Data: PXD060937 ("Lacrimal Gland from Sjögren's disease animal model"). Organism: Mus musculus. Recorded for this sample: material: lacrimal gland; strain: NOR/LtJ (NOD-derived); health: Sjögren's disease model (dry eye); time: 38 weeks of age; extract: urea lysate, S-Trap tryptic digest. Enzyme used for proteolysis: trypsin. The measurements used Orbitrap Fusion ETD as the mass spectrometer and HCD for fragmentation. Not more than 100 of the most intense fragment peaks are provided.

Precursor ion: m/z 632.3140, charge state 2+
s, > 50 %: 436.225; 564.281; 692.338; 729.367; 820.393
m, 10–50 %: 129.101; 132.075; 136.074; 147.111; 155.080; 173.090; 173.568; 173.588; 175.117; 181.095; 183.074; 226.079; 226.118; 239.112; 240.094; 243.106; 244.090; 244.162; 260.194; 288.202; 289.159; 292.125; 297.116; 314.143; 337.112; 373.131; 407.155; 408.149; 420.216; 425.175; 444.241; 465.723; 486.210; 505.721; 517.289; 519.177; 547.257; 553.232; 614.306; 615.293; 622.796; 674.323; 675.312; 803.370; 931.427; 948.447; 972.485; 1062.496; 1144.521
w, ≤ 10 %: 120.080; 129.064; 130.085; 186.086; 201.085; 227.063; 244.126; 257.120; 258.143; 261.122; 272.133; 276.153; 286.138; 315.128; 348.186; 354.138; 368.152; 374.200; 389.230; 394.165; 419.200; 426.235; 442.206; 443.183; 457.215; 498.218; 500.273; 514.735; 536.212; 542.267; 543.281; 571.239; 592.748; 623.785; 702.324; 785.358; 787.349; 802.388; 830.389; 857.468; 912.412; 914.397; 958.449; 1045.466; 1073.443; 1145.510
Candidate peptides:
- YQDKPSTPAEK | 0.99
Share of listed intensity explained: 29%; From protein: Calpastatin (Cast, P51125); Residues: 461-471; Species: Mus musculus; Cleavage: one end was not made by the enzyme; Order not shown by the fragments: Y1-Q2, P5-T7, P8-A9
Matched peaks: 129.101 [y_1-H2O], 130.085 [y_1-NH3], 136.074 [Y immonium], 147.111 [y_1], 258.143 [y_2-H2O], 276.153 [y_2], 286.138 [int PST], 292.125 [b_2], 407.155 [b_3], 426.235 [y_4-H2O], 444.241 [y_4], 542.267 [y_10-NH3^2+], 614.306 [y_6-H2O], 615.293 [y_6-NH3], 623.785 [p-NH3^2+], 729.367 [y_7], 803.370 [b_7-NH3], 820.393 [b_7], 857.468 [y_8], 972.485 [y_9]